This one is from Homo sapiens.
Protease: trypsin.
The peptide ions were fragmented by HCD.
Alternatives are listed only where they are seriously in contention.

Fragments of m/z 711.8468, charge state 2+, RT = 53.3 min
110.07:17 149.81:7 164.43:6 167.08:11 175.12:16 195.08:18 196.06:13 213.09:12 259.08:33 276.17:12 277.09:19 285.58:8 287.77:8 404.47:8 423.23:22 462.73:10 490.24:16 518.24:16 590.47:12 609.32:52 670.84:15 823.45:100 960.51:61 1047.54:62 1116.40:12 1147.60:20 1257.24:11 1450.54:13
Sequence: EM[Oxidation]VSHLTWFTR
Probability: 0.99
Modified residues: oxidation on M2 | Mass error: +2.0 ppm | Order taken from the database: E1-M2, L6-T7
Identified fragments:
- y6, 823.45
- y8, 1047.54
- y7, 960.51
- y4, 609.32
- b2-H2O, 259.08
- y3, 423.23
- b2, 277.09
- imm H, 110.07
- y1, 175.12
- b2-CH4SO, 213.09
- y2, 276.17